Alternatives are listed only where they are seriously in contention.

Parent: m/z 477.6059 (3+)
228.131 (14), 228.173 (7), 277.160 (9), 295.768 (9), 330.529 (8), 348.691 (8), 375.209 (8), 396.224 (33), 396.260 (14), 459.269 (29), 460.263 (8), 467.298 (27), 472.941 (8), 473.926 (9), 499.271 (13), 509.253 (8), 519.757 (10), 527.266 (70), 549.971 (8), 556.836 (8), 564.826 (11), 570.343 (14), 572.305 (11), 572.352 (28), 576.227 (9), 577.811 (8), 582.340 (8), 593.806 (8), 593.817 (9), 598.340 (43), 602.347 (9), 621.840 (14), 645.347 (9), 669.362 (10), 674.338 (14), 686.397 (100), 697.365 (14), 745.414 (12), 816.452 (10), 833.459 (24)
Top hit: VKAPAMFNIRNIG 0.99
Molecular formula: C64H107N19O16S
Theoretical neutral mass: 1429.7864 Da
Error: +6.6 ppm
Measured neutral mass: 1429.796 Da
Fragment ions:
228.173,b2
396.260,b4
459.269,y4
467.298,b5
564.826,b10^2
570.343,a6
572.352,y5
593.806,y11-NH3^2
598.340,b6
621.840,b11^2
669.362,y6-NH3
674.338,PAMFNI internal
686.397,y6
745.414,b7
816.452,y7-NH3
833.459,y7

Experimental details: Organism(s): Mus musculus. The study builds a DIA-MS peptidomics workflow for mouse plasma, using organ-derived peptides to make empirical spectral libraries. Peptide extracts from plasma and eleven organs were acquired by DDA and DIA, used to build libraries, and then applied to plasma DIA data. Conditions of this sample: material: pancreas; extract: endogenous peptide extract. Take into account that no protease digestion was applied to these peptides. The experiment used timsTOF HT as its mass spectrometer.